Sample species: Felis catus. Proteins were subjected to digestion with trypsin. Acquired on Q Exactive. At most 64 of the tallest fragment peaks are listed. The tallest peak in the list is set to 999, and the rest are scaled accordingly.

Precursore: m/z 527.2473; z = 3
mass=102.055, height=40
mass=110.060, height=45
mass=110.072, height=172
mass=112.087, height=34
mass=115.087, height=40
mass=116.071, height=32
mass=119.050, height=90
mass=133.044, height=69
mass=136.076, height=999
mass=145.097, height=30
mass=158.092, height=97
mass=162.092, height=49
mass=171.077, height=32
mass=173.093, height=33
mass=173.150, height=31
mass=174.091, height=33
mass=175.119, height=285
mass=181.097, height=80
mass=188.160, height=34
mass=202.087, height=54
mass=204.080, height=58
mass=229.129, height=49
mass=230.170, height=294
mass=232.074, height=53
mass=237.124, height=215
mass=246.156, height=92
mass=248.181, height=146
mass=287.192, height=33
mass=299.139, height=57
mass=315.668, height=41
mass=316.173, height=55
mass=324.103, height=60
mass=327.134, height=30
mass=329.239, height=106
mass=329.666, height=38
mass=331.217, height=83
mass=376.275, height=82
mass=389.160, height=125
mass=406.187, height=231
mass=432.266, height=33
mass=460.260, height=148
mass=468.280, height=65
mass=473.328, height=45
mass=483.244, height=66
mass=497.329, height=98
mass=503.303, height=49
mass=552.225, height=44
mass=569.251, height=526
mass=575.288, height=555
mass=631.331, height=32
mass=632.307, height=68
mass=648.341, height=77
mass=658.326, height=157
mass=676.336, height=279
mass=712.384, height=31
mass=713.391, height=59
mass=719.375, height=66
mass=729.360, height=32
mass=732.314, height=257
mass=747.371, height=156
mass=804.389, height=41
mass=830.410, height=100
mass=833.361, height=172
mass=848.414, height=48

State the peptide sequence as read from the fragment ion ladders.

With m/z 527.2473 and charge 3+, the precursor has a neutral mass of 1578.720 Da.

For the y series, read from the C-terminus and start from water plus a proton (19.018):
y1 175.119: +156.101 = R
y2 246.156: +71.037 = A
y3 406.187: +160.031 = C(+57.02)
y4 569.251: +163.064 = Y
y5 732.314: +163.063 = Y
y6 833.361: +101.047 = T
Delta (MH+ - last y): 746.37 = an unread stretch

The b series is read from the N-terminus and starts from a proton (1.007):
b1 331.217: +330.210 = T with the terminal +229.16
b2 460.260: +129.043 = E
b3 575.288: +115.028 = D
b4 676.336: +101.048 = T
b5 747.371: +71.035 = A
b6 848.414: +101.043 = T

We match the spectrum to [TMT6plex]-TEDTATYYC[Carbamidomethyl]AR, calculated mass 1578.719 Da.

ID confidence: 99%
What each peak is:
immonium Y 136.076
b3 575.288
y4 569.251
tag ion 230.170
y1 175.119
b4 676.336
y5 732.314
y3 406.187
y6 833.361
b4-18 658.326
b5 747.371
b2 460.260
y3-17 389.160
b6-18 830.410
y1-17 158.092
y2 246.156
b1 331.217
a4 648.341
immonium C(cam) 133.044
a5 719.375
YC[Carbamidomethyl] internal 324.103
C[Carbamidomethyl]A-28 internal 204.080
YY-28 internal 299.139
C[Carbamidomethyl]A internal 232.074
y2-17 229.129
b6 848.414
y4-17 552.225
immonium E 102.055
immonium R-17 112.087
a2 432.266
TA internal 173.093
b5-18 729.360
TA-28 internal 145.097
YY internal 327.134